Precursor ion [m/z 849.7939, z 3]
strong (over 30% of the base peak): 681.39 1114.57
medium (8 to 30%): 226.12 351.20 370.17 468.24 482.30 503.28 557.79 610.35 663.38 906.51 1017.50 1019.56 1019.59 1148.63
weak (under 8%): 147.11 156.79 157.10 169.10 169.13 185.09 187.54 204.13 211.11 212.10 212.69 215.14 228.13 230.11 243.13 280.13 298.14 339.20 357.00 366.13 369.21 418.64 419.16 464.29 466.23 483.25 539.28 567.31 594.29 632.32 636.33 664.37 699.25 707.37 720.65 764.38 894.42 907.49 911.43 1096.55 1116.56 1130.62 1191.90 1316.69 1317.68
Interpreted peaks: 147.11 -> y1, 204.13 -> y2, 503.28 -> y5, 632.32 -> y6, 1114.57 -> y11, 557.79 -> y11^2, 369.21 -> b4, 482.30 -> b5, 610.35 -> b6, 681.39 -> b7, 906.51 -> b9, 1019.59 -> b10, 1148.63 -> b11, 1096.55 -> y11-H2O, 351.20 -> b4-H2O, 464.29 -> b5-H2O, 663.38 -> b7-H2O, 664.37 -> b7-NH3, 1130.62 -> b11-H2O, 157.10 -> internal-PS-CO, 169.10 -> internal-AP, 185.09 -> internal-PS, 215.14 -> internal-LT, 226.12 -> internal-PQ, 228.13 -> internal-NI, 243.13 -> internal-LE, 339.20 -> internal-PQL, 370.17 -> internal-PSAN, 468.24 -> internal-PQLE, 483.25 -> internal-PSANI, 567.31 -> internal-PQLEV
Interpretation: PGLTIQAPQLEVSVPSANIEGLEGK (0.99)
Molecular formula: C112H187N29O38 | Calculated mass: 2546.3592 Da | Precursor mass error: +0.3 ppm | Bonds covered: 12 of 24 | Source protein: Neuroblast differentiation-associated protein AHNAK (AHNAK, Q09666) | Residues: 345-369 | Residues the ladder does not order: P1-T4, P8-Q9, V12-V14, P15-I19, G21-E23

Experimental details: This sample is of Homo sapiens origin. Conditions of this sample: material: cells; extract: streptavidin pull-down of biotinylated proteins. The enzyme used for digestion was trypsin. Instrument: Q Exactive HF. These are deconvoluted peaks, so an ion of higher charge, the precursor included, can appear at its 1+ m/z.